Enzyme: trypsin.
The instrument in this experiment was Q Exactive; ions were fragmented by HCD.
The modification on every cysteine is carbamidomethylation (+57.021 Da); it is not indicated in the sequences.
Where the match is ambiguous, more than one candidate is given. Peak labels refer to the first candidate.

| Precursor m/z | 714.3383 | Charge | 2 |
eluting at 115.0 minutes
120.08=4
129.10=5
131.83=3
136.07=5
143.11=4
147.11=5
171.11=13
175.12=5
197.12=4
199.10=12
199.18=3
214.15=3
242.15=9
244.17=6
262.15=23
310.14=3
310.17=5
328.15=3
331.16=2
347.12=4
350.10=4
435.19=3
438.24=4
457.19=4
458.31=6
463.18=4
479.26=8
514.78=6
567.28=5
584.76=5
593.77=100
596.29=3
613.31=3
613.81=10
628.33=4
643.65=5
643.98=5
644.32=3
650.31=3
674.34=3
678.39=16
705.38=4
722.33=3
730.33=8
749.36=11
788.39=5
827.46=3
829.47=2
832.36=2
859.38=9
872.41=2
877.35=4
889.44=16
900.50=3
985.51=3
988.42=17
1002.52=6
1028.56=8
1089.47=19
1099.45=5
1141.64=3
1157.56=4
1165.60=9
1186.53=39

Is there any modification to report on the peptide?
No modification to report.

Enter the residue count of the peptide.
It has 12 residues.

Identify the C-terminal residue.
Lysine, symbol K.

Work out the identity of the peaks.
- 310.17: y(2) +YK
- 438.24: y(3) +Q
- 567.28: y(4) +E
- 730.33: y(5) +Y
- 859.38: y(6) +E
- 988.42: y(7) +E
- 1089.47: y(8) +T
- 1186.53: y(9) +P
- 593.77: y(9) 2+
- 650.31: y(10) 2+ +I
- 242.15: b(3) +AGI
- 584.76: y(9)-H2O 2+
- 214.15: a(3)
- 328.15: internal PTE
- 457.19: internal PTEE
- 136.07: immonium Y

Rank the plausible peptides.
AGIPTEEYEQYK
P(correct): 0.99